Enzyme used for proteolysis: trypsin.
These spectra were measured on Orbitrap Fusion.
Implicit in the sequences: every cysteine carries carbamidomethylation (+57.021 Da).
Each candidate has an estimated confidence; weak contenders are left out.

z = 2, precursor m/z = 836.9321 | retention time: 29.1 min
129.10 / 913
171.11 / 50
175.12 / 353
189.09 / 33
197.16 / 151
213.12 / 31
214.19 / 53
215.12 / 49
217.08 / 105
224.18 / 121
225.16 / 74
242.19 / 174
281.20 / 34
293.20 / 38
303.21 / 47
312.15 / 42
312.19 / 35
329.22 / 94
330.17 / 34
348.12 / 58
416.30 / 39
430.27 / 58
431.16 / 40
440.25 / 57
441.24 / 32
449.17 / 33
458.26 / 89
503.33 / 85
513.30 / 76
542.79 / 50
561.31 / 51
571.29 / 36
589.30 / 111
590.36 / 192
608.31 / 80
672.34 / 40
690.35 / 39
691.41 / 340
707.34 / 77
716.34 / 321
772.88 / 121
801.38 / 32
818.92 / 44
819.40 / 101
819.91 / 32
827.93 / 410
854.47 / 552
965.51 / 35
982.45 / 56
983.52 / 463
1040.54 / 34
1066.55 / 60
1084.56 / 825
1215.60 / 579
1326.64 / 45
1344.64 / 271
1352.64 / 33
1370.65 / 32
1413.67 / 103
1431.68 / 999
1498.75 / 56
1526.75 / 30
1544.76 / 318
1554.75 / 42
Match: KLSEMTEYTSSLKR
Chance of being right: 99%
Mods: none; Formula: C71H121N19O25S; Precursor mass error: -0.3 ppm; Share of listed intensity explained: 84%; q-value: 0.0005; Measured neutral mass: 1671.850 Da; Order not fixed by the main ion series: none
Identified fragments:
ion	m/z
y1+	175.12
y2+	303.21
y3+	416.30
y4+	503.33
y5+	590.36
y6+	691.41
y7+	854.47
y8+	983.52
y9+	1084.56
y9++	542.79
y10+	1215.60
y10++	608.31
y11+	1344.64
y12+	1431.68
y12++	716.34
y13+	1544.76
y13++	772.88
b2+	242.19
b3+	329.22
b4+	458.26
b5+	589.30
b6+	690.35
b7+	819.40
b8+	982.45
b12+	1370.65
b13+	1498.75
y8-H2O+	965.51
y9-H2O+	1066.55
y11-H2O+	1326.64
y12-H2O+	1413.67
y12-H2O++	707.34
y13-H2O+	1526.75
b2-H2O+	224.18
b2-NH3+	225.16
b3-NH3+	312.19
b4-H2O+	440.25
b4-NH3+	441.24
b5-H2O+	571.29
b6-H2O+	672.34
b7-H2O+	801.38
b12-H2O+	1352.64
a2+	214.19
a4+	430.27
a5+	561.31
p-H2O++	827.93
internal-TS	189.09
internal-SE	217.08
internal-LSE-H2O	312.15
internal-LSE	330.17
internal-SEM	348.12
internal-SEMT	449.17